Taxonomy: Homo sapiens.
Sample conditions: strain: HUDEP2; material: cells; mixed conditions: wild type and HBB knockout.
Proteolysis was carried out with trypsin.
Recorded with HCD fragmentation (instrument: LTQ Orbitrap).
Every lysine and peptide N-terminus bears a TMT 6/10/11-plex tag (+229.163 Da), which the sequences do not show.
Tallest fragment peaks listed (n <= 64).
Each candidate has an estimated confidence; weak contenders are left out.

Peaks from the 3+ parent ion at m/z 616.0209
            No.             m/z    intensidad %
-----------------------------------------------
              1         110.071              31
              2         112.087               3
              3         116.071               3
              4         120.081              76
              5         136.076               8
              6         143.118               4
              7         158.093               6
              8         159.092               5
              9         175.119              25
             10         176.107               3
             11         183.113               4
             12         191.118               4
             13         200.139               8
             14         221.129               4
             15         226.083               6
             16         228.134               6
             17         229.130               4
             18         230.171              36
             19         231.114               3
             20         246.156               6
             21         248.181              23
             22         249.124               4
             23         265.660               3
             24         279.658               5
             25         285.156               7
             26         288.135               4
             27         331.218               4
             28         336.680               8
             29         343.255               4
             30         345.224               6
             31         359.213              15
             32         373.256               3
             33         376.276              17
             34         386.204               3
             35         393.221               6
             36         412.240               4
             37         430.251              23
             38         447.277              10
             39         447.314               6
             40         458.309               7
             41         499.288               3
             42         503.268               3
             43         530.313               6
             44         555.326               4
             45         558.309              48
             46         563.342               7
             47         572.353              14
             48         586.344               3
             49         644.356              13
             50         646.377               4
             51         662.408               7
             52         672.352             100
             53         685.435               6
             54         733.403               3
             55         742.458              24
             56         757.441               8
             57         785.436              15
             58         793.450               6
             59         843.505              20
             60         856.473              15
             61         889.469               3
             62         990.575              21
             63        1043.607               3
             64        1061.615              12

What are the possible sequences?
EAQNLAFTGLNLVAR
Estimated confidence: 99%

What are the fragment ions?
112.087 immonium R-NH3, 120.081 immonium F, 158.093 y1-NH3, 175.119 y1, 200.139 int NL-CO, 221.129 int FT-CO, 228.134 int NL, 229.130 y2-NH3, 230.171 whole tag, 231.114 int FT-H2O, 246.156 y2, 249.124 int FT, 285.156 int GLN, 331.218 a1, 345.224 y3, 359.213 b1, 386.204 int TGLN, 412.240 b2-H2O, 430.251 b2, 458.309 y4, 530.313 a3, 555.326 y5-NH3, 558.309 b3, 572.353 y5, 644.356 a4, 672.352 b4, 685.435 y6, 742.458 y7, 757.441 a5, 785.436 b5, 843.505 y8, 856.473 b6, 990.575 y9, 1043.607 y10-H2O, 1061.615 y10